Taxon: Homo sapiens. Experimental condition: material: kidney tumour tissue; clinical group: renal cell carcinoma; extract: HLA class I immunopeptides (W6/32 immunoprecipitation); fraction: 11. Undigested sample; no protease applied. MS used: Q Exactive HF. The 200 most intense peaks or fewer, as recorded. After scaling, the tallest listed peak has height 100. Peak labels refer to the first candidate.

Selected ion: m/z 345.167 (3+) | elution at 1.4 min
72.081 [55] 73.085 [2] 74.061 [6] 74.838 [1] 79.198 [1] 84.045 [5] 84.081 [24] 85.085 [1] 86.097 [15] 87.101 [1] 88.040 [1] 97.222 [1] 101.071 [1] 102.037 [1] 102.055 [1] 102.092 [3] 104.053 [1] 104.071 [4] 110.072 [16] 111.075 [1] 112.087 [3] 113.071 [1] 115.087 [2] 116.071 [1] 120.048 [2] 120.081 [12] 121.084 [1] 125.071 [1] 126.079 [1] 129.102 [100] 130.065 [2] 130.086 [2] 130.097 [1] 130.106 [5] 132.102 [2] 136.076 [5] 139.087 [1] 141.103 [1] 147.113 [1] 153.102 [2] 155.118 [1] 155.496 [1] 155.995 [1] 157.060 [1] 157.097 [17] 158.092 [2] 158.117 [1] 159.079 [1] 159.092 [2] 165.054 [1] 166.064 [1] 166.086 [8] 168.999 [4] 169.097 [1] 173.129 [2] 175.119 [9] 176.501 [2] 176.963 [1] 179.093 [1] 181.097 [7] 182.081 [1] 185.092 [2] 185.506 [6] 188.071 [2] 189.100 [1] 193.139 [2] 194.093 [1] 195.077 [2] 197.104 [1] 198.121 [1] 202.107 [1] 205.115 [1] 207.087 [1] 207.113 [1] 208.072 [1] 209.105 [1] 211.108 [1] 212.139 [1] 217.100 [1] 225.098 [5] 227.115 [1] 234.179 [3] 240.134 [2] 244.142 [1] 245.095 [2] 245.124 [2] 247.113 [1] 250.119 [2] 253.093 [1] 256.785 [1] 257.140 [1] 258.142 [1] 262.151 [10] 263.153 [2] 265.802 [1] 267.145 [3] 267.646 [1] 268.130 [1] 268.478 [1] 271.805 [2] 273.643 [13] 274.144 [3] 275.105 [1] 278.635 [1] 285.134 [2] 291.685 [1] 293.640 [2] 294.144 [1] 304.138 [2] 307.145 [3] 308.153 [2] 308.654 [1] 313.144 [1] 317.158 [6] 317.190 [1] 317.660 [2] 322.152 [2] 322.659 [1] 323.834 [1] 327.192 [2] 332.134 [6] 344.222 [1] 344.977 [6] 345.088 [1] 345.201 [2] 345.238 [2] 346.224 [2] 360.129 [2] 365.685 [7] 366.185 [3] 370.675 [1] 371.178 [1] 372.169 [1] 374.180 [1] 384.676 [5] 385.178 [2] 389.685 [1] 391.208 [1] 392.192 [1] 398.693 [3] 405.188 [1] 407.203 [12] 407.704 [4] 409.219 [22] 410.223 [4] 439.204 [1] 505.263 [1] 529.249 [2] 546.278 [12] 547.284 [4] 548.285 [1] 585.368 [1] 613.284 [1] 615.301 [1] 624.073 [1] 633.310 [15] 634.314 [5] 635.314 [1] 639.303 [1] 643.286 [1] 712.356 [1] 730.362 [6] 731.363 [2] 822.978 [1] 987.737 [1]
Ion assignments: 175.119 y1 +R, 262.151 y2 +S, 409.219 y3 +F, 205.115 y3^2, 546.278 y4 +H, 273.643 y4^2, 633.310 y5 +S, 317.158 y5^2, 730.362 y6 +P, 365.685 y6^2, 439.204 y7^2 +M[+15.9949], 157.097 b2 +GV, 313.144 b6^2, 158.092 y1-NH3, 244.142 y2-H2O, 245.124 y2-NH3, 391.208 y3-H2O, 392.192 y3-NH3, 529.249 y4-NH3, 615.301 y5-H2O, 308.153 y5-H2O^2, 712.356 y6-H2O, 407.203 y7-CH4SO^2, 139.087 b2-H2O, 240.134 b3-CH4SO, 129.102 a2, 323.834 prec-CH4SO^3, 185.092 int(PS), 197.104 int(SH-CO), 207.087 int(SH-H2O), 217.100 int(M[+15.9949]P-CO), 225.098 int(SH), 245.095 int(M[+15.9949]P), 247.113 int(VM[+15.9949]), 257.140 int(HF-CO), 285.134 int(HF), 304.138 int(PSH-H2O), 322.152 int(PSH), 372.169 int(SHF), 72.081 imm V, 104.053 imm M, 110.072 imm H, 112.087 imm R-NH3, 120.081 imm F, 73.085 imm V+i, 111.075 imm H+i, 121.084 imm F+i, 263.153 y2+i, 274.144 y4^2+i, 308.654 y5-H2O^2+i, 317.660 y5^2+i, 366.185 y6^2+i, 407.704 y7-CH4SO^2+i, 410.223 y3+i, 547.284 y4+i, 548.285 y4+2i, 634.314 y5+i, 635.314 y5+2i, 731.363 y6+i
Interpretation: GVM[+15.9949]PSHFSR (confidence 99%)
Bonds covered: 7 of 8
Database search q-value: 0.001
Source protein: Small ribosomal subunit protein eS19 (RPS19, P39019)
Taxon: Homo sapiens
Observed mass: 1032.479 Da